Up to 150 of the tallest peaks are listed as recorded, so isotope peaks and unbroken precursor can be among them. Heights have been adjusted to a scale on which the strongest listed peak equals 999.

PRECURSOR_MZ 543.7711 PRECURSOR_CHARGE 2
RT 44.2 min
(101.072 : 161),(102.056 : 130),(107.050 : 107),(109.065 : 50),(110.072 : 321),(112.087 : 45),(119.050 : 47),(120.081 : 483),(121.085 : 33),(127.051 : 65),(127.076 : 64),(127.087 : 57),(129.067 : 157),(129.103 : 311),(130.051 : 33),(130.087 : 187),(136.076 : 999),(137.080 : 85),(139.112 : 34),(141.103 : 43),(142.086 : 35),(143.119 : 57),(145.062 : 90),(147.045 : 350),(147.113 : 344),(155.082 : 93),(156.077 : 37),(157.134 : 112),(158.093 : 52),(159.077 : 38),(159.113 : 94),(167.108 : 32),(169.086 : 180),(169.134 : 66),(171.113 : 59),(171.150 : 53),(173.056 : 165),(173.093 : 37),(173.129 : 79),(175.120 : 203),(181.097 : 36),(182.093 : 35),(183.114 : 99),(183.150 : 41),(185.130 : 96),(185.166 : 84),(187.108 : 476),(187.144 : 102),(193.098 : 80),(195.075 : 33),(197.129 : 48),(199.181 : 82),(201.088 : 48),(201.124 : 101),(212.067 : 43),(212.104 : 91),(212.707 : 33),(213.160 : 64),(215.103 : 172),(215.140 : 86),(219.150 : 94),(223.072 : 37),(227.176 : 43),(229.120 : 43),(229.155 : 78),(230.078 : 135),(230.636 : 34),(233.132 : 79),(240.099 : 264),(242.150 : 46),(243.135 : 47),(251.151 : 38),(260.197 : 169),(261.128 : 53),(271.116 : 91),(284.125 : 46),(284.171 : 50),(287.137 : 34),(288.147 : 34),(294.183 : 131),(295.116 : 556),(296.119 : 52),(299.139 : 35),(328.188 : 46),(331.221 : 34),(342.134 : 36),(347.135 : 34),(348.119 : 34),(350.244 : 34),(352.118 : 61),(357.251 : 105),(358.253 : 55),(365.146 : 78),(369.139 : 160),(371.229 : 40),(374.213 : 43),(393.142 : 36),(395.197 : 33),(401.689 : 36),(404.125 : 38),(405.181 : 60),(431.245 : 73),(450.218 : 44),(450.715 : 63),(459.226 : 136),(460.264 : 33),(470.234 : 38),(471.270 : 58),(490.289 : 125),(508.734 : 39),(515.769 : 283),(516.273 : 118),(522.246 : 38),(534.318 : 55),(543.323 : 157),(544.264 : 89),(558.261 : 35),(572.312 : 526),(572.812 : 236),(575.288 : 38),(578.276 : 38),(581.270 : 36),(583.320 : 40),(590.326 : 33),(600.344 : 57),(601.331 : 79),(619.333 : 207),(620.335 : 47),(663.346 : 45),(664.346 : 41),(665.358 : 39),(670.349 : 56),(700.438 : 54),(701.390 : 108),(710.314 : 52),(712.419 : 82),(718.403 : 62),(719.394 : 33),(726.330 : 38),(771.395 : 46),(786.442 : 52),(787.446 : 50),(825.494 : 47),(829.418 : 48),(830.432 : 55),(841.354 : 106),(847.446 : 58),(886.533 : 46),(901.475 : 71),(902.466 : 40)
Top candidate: (pyro)-QQEVETELK [99%]
Share of listed intensity explained: 17% | Bonds covered: 6 of 8 | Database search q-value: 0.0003 | From protein: U1 small nuclear ribonucleoprotein 70 kDa (SNRNP70, P08621) | Organism: Homo sapiens | Observed mass: 1085.528 Da | Order not shown by the fragments: Q1-Q2, T6-E7
Ion assignments: 147.113 -> y1 +K; 260.197 -> y2 +L; 490.289 -> y4 +TE; 619.333 -> y5 +E; 718.403 -> y6 +V; 847.446 -> y7 +E; 240.099 -> b2 +(pyro)-QQ; 369.139 -> b3 +E; 129.103 -> y1-H2O; 130.087 -> y1-NH3; 371.229 -> y3-H2O; 223.072 -> b2-NH3; 352.118 -> b3-NH3; 212.104 -> a2; 101.072 -> Q immonium; 102.056 -> E immonium; 620.335 -> y5 M+1

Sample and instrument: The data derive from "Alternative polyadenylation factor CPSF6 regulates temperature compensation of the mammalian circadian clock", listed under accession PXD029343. Species sampled: Homo sapiens. The sample: strain: U-2 OS; material: cells. Protease: trypsin. The instrument was Q Exactive HF, and the fragmentation method was HCD.